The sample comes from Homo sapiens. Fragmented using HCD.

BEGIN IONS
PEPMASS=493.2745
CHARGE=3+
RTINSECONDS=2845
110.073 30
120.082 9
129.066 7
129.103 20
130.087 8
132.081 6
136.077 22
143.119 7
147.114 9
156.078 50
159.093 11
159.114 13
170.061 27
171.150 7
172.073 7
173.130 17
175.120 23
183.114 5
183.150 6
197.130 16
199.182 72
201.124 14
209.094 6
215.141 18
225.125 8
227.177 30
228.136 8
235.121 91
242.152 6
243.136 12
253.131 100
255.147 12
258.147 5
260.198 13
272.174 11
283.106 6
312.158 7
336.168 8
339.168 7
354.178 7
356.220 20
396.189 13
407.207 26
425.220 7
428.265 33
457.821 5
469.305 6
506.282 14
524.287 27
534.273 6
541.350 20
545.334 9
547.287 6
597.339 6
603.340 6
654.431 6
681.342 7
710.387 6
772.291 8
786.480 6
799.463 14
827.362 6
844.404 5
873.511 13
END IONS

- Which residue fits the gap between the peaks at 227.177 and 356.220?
  gap=129.043; residue=glutamate (E); residue mass=129.043

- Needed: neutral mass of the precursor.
  (m/z − 1.00728) × 3 = 1476.802 Da.

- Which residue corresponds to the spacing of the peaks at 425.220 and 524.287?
  Subtraction gives 99.067, which matches the residue mass of valine (V) (99.068).

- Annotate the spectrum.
  156.078 y1 +H, 253.131 y2 +P, 354.178 y3 +T, 425.220 y4 +A, 524.287 y5 +V, 710.387 y7 +SV, 227.177 b2 +II, 356.220 b3 +E, 469.305 b4 +I, 235.121 y2-H2O, 336.168 y3-H2O, 407.207 y4-H2O, 199.182 a2, 110.073 immonium H

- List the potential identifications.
  - IIEINGQSVVATPH (prob. 99%)

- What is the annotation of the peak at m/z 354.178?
  You are looking at y3 at m/z 354.178, which corresponds to the last 3 residues (TPH), charge 1+.

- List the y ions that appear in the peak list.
  y1, y2, y3, y4, y5 and y7.

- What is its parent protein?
  Amyloid-beta A4 precursor protein-binding family A member 1 (APBA1, Q02410), residues 788 to 801; the same sequence is also encoded elsewhere (other genes: 1).

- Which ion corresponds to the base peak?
  The identity of the m/z 253.131 peak is y2: the last 2 residues (PH), charge 1+.